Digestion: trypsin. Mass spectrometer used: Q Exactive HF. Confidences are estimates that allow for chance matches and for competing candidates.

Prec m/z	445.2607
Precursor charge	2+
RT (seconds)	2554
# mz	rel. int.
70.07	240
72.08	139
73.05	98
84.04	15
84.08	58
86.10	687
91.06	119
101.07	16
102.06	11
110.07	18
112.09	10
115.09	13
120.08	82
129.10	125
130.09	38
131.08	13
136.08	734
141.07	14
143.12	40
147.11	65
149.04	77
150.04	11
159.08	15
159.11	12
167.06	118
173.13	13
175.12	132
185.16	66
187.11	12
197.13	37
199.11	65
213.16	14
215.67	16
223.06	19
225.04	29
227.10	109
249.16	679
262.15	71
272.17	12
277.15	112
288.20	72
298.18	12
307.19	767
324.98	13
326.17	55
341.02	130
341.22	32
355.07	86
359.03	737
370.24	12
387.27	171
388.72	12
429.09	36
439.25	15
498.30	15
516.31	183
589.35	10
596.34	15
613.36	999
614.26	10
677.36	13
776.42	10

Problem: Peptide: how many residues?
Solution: It contains 7 residues.

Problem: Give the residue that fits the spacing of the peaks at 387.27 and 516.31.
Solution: The observed gap, 129.04, agrees with the residue mass of glutamate (E), 129.04.

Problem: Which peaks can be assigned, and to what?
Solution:
- y1, 175.12
- y2, 288.20
- y3, 387.27
- y4, 516.31
- y5, 613.36
- y5(2+), 307.19
- y6(2+), 388.72
- b2, 277.15
- y3-NH3, 370.24
- y4-H2O, 498.30
- y5-NH3, 596.34
- y5-H2O(2+), 298.18
- a2, 249.16
- int VI-CO, 185.16
- int PE-CO, 199.11
- int VI, 213.16
- int PE, 227.10
- int PEV, 326.17
- int PEVI, 439.25
- P immonium, 70.07
- V immonium, 72.08
- E-H2O immonium, 84.04
- L/I immonium, 86.10
- E immonium, 102.06
- R-NH3 immonium, 112.09
- Y immonium, 136.08

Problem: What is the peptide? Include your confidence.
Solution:
1. IYPEVIR: high

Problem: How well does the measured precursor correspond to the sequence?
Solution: By calculation the m/z is 445.2607, which means an error of -0.1 ppm.